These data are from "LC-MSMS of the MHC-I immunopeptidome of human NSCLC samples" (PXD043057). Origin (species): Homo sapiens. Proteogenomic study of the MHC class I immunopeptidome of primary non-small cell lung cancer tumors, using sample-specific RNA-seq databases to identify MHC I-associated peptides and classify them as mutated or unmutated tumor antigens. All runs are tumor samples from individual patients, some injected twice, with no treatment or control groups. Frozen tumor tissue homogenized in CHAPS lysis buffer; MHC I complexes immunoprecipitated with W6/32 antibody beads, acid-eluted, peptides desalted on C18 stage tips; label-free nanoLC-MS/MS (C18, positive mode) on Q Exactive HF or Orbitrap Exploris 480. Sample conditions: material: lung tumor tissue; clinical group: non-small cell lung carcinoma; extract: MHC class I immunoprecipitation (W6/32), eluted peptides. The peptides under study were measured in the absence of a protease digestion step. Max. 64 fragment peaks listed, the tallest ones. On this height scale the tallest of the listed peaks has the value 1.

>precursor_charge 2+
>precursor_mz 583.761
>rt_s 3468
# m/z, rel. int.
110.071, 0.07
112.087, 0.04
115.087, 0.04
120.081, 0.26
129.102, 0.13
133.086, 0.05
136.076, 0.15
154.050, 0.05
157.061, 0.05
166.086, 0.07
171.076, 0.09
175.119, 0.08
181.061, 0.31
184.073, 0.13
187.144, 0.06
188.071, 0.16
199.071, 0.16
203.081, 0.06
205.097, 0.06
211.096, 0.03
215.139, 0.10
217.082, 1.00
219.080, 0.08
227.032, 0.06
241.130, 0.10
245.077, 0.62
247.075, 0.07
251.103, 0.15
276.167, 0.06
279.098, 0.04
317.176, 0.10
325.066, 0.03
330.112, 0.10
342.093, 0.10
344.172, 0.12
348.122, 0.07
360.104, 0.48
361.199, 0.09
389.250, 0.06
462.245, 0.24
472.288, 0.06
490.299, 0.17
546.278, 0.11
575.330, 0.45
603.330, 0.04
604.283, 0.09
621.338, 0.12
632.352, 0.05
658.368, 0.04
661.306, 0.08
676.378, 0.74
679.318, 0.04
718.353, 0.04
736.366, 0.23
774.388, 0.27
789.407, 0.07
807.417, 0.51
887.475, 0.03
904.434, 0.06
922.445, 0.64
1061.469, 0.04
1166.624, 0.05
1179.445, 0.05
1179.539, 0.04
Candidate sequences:
- DEDMTLTRW | confident, 99%
Modified residues: none | Molecular formula: C49H75N13O18S | Calculated mass: 1165.5074 Da | Explained intensity: 59% | Bonds covered: 7 of 8 | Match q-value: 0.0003 | Residues whose order the peaks leave open: D1-E2
What each peak is:
R-NH3 immonium 112.087
int. TL-CO 187.144
y(1) 205.097
int. TL 215.139
a(2) 217.082
int. DM-CO 219.080
b(2) 245.077
int. DM 247.075
int. DMT-H2O 330.112
b(3)-H2O 342.093
y(2)-NH3 344.172
int. DMT 348.122
b(3) 360.104
y(2) 361.199
y(3) 462.245
int. TLTR 472.288
y(4) 575.330
y(5)-H2O 658.368
y(5) 676.378
y(6)-H2O 789.407
y(6) 807.417
y(7)-H2O 904.434
y(7) 922.445